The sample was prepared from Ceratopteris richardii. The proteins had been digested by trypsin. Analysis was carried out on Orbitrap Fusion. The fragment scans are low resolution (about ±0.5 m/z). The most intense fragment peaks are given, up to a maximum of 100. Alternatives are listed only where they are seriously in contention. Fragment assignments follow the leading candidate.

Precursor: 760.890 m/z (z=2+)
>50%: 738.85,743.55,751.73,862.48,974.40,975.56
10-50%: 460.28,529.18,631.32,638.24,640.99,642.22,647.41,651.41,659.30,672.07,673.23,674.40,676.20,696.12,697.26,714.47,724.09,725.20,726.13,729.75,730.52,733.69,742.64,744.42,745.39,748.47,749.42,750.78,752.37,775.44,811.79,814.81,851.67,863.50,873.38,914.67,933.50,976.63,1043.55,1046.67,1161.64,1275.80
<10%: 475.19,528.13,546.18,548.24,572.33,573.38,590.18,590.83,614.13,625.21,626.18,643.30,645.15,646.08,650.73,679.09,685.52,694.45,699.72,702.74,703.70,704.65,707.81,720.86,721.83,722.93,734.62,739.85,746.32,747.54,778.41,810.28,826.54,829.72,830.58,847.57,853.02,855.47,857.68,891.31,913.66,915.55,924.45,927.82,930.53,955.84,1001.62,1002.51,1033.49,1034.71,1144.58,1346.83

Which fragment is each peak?
y_4 (460.28) | y_5 +I (573.38) | y_6 +T (674.40) | y_7 +T (775.44) | y_8 +S (862.48) | y_9 +I (975.56) | y_10 +A (1046.67) | y_11 +D (1161.64) | y_12 +N (1275.80) | b_4 (475.19) | b_5 +A (546.18) | b_6 +I (659.30) | b_7 +S (746.32) | b_5-18 (528.13) | b_5-17 (529.18) | b_6-17 (642.22) | b_10-18 (1043.55) | a_6 (631.32) | a_10 (1033.49) | precursor-18^2 (751.73) | y_8 iso1 (863.50) | y_9 iso1 (976.63)

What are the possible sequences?
* MNNDAISTTITAIR 0.99

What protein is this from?
Small ribosomal subunit protein uS8c (rps8, A0A097A083), residues 1 to 14.

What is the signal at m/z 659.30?
Assignment for m/z 659.30: b_6, i.e. the first 6 residues (MNNDAI), charge 1+.

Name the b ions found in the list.
b4, b5, b6 and b7.

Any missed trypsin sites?
There are none.